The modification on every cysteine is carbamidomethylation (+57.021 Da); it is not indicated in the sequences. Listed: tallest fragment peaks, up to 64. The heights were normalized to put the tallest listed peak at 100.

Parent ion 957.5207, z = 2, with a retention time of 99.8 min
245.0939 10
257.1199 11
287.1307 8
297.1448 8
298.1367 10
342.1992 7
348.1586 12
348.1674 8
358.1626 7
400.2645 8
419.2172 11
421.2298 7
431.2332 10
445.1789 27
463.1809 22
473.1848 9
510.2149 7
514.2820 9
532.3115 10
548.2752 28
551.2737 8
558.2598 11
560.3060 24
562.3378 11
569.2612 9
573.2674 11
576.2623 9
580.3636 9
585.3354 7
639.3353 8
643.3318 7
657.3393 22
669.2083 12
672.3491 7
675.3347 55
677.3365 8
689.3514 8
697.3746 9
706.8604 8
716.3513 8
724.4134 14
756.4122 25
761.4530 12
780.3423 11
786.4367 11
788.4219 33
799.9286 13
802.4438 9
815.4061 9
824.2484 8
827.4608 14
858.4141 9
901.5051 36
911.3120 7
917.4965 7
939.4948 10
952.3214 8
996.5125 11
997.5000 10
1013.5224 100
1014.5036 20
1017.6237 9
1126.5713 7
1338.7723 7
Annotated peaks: 576.2623 -> y5 | 675.3347 -> y6 +V | 1013.5224 -> y10 | 799.9286 -> y16^2 | 788.4219 -> b8 | 901.5051 -> b9 +L | 1338.7723 -> b14 | 558.2598 -> y5-18 | 657.3393 -> y6-18 | 996.5125 -> y10-17
Leading candidate: TLTANVTSLALGPVQEGSR
Certainty: high, 85%
Next best: nothing close
Elemental formula: C81H140N24O29; Error: +2.6 ppm; Share of listed intensity explained: 34%; Backbone bonds with an ion: 5 of 18; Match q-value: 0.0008; Source protein: Pre-mRNA-splicing factor prp12 (prp12, Q9UTT2); Position in protein: 610-628; Neutral mass: 1913.027 Da

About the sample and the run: This one is from Schizosaccharomyces pombe 927. The proteins underwent trypsin digestion. Analysis was carried out on timsTOF Pro.